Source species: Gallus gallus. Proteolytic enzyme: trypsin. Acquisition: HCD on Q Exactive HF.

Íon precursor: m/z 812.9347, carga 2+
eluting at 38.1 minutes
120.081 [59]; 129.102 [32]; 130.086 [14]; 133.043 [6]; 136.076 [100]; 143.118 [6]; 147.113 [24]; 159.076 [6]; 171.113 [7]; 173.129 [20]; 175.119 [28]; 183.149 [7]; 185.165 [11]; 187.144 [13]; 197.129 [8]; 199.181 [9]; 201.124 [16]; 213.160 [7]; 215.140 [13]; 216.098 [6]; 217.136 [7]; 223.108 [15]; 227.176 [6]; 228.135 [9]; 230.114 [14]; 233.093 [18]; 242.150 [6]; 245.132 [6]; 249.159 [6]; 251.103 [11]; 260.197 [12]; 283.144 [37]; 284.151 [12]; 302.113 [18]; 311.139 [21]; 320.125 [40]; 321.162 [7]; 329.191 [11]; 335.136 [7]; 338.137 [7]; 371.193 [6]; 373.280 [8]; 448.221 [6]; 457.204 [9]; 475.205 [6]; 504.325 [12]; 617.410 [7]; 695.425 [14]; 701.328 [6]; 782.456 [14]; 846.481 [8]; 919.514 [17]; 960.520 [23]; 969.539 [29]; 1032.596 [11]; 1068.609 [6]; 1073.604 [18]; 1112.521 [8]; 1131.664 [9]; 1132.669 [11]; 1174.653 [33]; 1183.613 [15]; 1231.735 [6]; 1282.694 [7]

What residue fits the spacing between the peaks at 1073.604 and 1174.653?
A residue mass of 101.048, that of threonine (T), matches the observed gap of 101.049.

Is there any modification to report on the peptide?
None to report.

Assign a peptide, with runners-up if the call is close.
YSSITLNNDIMLIK
Confidence in the match: 0.99

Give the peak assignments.
y1-H2O (129.102), y1-NH3 (130.086), immonium Y (136.076), y1 (147.113), a2 (223.108), b2-H2O (233.093), b2 (251.103), y2 (260.197), b3-H2O (320.125), b3 (338.137), y3 (373.280), LNND internal (457.204), y4 (504.325), y5 (617.410), y7 (846.481), y8 (960.520), y9 (1073.604), y10 (1174.653)

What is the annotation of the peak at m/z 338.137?
m/z: 338.137 | Ion: b3 | Description: the first 3 residues (YSS), charge 1+

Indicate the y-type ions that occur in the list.
y1, y2, y3, y4, y5, y7, y8, y9 and y10.